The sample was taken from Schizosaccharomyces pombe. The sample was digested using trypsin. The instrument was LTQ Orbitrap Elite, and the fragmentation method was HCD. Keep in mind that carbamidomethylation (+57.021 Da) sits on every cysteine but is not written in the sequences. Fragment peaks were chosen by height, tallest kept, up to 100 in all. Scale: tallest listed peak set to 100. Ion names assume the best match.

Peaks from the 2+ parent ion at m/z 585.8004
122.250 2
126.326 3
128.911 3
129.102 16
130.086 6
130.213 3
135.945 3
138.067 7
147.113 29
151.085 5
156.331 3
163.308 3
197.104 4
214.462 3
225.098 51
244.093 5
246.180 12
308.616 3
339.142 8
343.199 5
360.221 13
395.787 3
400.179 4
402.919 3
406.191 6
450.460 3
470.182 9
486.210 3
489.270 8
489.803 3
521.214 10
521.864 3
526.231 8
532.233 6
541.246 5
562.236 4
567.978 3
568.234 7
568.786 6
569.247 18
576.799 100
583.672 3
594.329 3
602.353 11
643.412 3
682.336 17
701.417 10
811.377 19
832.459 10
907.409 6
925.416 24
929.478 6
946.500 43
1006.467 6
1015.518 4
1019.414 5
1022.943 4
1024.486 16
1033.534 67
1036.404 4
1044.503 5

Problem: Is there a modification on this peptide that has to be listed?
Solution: Modifications to report: none.

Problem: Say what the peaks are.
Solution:
y1 147.11
y2 246.18
y3 360.22
y4 489.27
y5 602.35
y6 701.42
y7 832.46
y8 946.50
y9 1033.53
b2 225.10
b3 339.14
b4 470.18
b5 569.25
b6 682.34
b7 811.38
b7(2+) 406.19
b8 925.42
b9 1024.49
y1-H2O 129.10
y1-NH3 130.09
y3-NH3 343.20
y8-NH3 929.48
y9-H2O 1015.52
b8-H2O 907.41
b9-H2O 1006.47
a2 197.10
precursor-H2O(2+) 576.80
internal EN 244.09

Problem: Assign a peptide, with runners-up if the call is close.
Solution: HSNMVLENVK (confident, 99%)

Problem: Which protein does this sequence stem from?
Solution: Small nuclear ribonucleoprotein Sm D2 (smd2, O14036), residues 63 to 72.

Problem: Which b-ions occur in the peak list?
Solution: b2, b3, b4, b5, b6, b7, b8 and b9.

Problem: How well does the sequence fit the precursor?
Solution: The computed m/z is 585.8004; the error is therefore 0.0 ppm.